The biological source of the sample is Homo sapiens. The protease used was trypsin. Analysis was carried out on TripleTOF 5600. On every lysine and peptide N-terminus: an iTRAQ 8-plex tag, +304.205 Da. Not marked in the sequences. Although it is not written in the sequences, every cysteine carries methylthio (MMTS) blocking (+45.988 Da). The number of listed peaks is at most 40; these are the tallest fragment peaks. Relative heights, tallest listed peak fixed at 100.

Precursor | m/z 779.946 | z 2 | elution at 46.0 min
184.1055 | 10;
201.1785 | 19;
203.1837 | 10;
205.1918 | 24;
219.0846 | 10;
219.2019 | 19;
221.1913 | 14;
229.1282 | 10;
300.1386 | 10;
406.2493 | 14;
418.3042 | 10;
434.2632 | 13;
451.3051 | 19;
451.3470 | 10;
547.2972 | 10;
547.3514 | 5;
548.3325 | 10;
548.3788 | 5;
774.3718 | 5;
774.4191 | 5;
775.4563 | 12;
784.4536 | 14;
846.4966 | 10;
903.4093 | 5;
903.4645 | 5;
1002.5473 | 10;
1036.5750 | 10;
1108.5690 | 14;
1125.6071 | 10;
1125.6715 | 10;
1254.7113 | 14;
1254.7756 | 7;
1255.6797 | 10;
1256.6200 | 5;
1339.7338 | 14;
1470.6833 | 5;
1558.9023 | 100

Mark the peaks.
1558.9023,precursor
784.4536,y4
1108.5690,b7
434.2632,b1
775.4563,b4
548.3325,y2-H2O
846.4966,b5
1125.6715,y7
547.3514,b2

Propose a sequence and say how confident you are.
EILDAFDK, highly likely, 95%

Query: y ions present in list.
y4 and y7.

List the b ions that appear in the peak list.
b1, b2, b4, b5 and b7.

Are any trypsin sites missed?
There are none.

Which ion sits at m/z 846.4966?
Peak m/z 846.4966 -> b5: the first 5 residues (EILDA), charge 1+.